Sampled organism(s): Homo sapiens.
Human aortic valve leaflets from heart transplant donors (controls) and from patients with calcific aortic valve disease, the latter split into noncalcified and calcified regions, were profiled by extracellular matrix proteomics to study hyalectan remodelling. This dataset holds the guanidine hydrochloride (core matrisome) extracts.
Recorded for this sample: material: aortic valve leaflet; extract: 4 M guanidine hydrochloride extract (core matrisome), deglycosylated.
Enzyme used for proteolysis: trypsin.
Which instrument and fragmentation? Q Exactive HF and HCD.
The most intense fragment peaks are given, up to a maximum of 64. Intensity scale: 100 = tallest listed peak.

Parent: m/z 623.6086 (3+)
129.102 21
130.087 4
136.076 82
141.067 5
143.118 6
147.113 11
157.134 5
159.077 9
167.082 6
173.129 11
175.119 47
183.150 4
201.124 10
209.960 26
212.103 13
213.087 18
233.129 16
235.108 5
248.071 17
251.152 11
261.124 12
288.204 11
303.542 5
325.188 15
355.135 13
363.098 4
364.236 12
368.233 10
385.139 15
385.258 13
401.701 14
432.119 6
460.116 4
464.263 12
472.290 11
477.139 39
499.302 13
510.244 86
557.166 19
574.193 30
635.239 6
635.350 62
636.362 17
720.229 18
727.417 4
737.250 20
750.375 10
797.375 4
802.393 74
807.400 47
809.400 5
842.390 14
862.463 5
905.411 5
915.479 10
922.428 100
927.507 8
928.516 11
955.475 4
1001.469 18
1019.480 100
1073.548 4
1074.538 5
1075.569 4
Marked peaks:
y8: 922.428
y9: 1019.480
y9(2+): 510.244
immonium Y: 136.076
y5: 635.350
y1: 175.119
y7: 807.400
b4: 477.139
b5: 574.193
b6: 737.250
b5-17: 557.166
b6-17: 720.229
y9-18: 1001.469
PN[Deamidated] internal: 213.087
b2: 248.071
PY-28 internal: 233.129
NP internal: 212.103
y3: 385.258
PY internal: 261.124
y2: 288.204
y4: 472.290
y3-17: 368.233
y6: 750.375
y8-17: 905.411
b4-17: 460.116
b3: 363.098
Sequence: SC[Carbamidomethyl]DNPYIPN[Deamidated]GDYSPLR, 40%
Measured neutral mass: 1867.804 Da